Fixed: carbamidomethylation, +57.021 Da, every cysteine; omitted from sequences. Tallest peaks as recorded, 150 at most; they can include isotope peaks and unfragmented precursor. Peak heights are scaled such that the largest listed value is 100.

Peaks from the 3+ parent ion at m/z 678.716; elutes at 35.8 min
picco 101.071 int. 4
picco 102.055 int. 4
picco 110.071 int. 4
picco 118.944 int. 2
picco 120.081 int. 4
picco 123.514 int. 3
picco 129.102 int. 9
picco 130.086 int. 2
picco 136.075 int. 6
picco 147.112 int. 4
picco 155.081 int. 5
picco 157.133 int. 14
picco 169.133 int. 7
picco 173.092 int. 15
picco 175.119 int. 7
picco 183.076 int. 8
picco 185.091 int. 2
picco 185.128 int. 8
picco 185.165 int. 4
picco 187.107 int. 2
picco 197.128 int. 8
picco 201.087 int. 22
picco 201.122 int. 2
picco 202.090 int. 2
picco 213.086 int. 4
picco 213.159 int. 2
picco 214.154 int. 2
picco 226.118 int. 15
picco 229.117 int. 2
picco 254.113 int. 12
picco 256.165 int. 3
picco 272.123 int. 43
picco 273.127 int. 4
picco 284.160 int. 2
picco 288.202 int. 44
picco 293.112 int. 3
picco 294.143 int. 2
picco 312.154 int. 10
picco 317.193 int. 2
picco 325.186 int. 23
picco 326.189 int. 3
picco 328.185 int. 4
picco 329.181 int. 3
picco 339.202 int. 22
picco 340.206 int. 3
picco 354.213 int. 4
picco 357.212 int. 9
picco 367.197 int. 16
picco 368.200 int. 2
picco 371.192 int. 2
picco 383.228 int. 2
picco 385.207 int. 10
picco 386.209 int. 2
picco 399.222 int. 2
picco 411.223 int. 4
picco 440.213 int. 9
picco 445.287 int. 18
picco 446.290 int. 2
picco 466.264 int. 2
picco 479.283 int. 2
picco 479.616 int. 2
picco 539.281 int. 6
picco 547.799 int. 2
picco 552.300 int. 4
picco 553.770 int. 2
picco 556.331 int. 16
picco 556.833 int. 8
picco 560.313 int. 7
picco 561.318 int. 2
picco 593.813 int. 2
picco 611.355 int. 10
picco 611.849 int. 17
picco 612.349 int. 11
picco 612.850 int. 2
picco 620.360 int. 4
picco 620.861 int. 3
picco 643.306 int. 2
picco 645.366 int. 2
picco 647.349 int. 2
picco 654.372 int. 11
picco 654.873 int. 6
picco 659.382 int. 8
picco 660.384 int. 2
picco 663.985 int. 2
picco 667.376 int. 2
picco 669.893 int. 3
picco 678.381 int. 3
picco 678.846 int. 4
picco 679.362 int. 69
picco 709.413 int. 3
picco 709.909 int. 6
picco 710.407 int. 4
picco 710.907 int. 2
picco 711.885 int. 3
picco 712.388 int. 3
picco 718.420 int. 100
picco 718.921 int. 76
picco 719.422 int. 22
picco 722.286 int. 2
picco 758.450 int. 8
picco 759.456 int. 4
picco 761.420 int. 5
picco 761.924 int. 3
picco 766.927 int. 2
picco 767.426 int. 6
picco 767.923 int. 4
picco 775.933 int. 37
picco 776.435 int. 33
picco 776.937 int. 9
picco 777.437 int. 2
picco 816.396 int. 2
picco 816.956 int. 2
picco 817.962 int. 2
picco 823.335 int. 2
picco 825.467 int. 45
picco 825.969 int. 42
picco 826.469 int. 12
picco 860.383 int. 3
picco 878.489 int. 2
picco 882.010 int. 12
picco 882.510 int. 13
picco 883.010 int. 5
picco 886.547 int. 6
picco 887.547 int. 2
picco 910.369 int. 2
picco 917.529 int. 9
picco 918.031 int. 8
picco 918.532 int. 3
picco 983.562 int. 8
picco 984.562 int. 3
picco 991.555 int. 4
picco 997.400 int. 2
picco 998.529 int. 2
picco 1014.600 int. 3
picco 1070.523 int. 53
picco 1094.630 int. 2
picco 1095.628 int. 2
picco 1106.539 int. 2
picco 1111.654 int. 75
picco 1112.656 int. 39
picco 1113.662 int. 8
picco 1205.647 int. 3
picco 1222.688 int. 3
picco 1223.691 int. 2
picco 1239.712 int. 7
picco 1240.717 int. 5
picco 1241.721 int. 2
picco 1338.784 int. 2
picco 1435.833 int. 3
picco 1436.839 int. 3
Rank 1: EAAIVDPVQPQKVVDAARK [99%]
Formula: C89H152N26O28
Share of listed intensity explained: 75%
Cleavages seen: 15 of 18
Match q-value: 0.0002
Neutral mass: 2033.126 Da
Annotation:
101.071 immonium Q
102.055 a1
129.102 y1-H2O
130.086 y1-NH3
147.112 y1
157.133 int AI-CO
169.133 int PV-CO
173.092 a2
183.076 b2-H2O
185.091 int DP-CO
185.128 int AI
185.165 int IV-CO
197.128 int PV
201.087 b2
202.090 b2 13C
213.086 int DP
213.159 int IV
226.118 int QP
254.113 b3-H2O
256.165 int AAI
272.123 b3
273.127 b3 13C
312.154 int VDP
325.186 int PVQ
326.189 int PVQ 13C
328.185 int IVD
354.213 int PQK
357.212 a4
367.197 b4-H2O
368.200 b4-H2O 13C
385.207 b4
386.209 b4 13C
399.222 int AIVD
411.223 int VDPV
440.213 int DPVQ
445.287 y4
446.290 y4 13C
466.264 b5-H2O
556.331 y10^2+
556.833 y10^2+ 13C
560.313 y5
561.318 y5 13C
611.355 y11-H2O^2+
611.849 y11-NH3^2+
612.349 y11-NH3^2+ 13C
612.850 y11-NH3^2+ 13C2
620.360 y11^2+
620.861 y11^2+ 13C
659.382 y6
660.384 y6 13C
667.376 int PQKVVD
669.893 y12^2+
709.413 y13-H2O^2+
709.909 y13-NH3^2+
710.407 y13-NH3^2+ 13C
710.907 y13-NH3^2+ 13C2
718.420 y13^2+
718.921 y13^2+ 13C
719.422 y13^2+ 13C2
758.450 y7
759.456 y7 13C
766.927 y14-H2O^2+
767.426 y14-NH3^2+
767.923 y14-NH3^2+ 13C
775.933 y14^2+
776.435 y14^2+ 13C
776.937 y14^2+ 13C2
777.437 y14^2+ 13C3
816.956 y15-NH3^2+
825.467 y15^2+
825.969 y15^2+ 13C
826.469 y15^2+ 13C2
882.010 y16^2+
882.510 y16^2+ 13C
883.010 y16^2+ 13C2
886.547 y8
887.547 y8 13C
917.529 y17^2+
918.031 y17^2+ 13C
918.532 y17^2+ 13C2
1014.600 y9
1094.630 y10-NH3
1095.628 y10-NH3 13C
1111.654 y10
1112.656 y10 13C
1113.662 y10 13C2
1222.688 y11-NH3
1223.691 y11-NH3 13C
1239.712 y11
1240.717 y11 13C
1241.721 y11 13C2
1338.784 y12
1435.833 y13
1436.839 y13 13C

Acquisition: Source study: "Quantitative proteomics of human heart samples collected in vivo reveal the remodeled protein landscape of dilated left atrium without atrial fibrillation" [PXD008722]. Sample species: Homo sapiens. Sample conditions: material: right atrium biopsy; clinical group: mitral valve regurgitation; fraction: 12. Proteolysis: trypsin. Data were collected with HCD fragmentation on Q Exactive.